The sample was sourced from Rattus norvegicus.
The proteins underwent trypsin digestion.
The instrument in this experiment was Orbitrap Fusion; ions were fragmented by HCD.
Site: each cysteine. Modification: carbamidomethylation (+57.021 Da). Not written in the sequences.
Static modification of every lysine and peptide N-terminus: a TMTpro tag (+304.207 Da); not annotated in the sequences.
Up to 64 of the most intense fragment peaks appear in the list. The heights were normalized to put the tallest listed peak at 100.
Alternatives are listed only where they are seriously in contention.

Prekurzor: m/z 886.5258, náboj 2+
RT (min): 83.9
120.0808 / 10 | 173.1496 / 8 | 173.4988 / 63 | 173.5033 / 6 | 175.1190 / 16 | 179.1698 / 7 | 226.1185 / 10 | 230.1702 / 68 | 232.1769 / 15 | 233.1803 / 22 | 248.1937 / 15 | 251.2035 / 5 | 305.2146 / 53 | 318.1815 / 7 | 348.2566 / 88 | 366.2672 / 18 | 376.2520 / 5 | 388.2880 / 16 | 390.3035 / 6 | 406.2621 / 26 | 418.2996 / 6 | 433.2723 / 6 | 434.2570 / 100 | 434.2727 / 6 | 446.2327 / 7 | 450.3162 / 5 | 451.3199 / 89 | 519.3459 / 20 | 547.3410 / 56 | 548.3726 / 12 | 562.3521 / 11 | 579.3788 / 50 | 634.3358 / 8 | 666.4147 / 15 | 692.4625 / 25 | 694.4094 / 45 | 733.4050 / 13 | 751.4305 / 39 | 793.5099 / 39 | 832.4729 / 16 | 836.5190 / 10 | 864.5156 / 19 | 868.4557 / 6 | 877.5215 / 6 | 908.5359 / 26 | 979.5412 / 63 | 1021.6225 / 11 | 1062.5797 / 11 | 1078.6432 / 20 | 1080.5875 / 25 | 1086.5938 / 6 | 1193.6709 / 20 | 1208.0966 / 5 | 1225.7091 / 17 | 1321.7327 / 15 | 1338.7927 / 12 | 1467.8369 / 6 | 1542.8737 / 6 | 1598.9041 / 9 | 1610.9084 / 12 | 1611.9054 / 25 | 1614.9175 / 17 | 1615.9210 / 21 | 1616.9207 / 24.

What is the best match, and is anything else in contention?
1. ELFGLDTLQK | 99%

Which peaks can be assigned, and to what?
y1 +K at 451.32, y2 +Q at 579.38, y3 +L at 692.46, y4 +T at 793.51, y5 +D at 908.54, y6 +L at 1021.62, y7 +G at 1078.64, y8 +F at 1225.71, y9 +L at 1338.79, b1 +E at 434.26, b2 +L at 547.34, b3 +F at 694.41, b4 +G at 751.43, b5 +L at 864.52, b6 +D at 979.54, b7 +T at 1080.59, b8 +L at 1193.67, b9 +Q at 1321.73, y2-17 at 562.35, b7-18 at 1062.58, a1 at 406.26, a2 at 519.35, a3 at 666.41, a5 at 836.52, parent-18^2 at 877.52, int LFG at 318.18, immonium F at 120.08, tag ion at 305.21

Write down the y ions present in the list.
y1, y2, y3, y4, y5, y6, y7, y8 and y9.

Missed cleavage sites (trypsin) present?
No missed sites.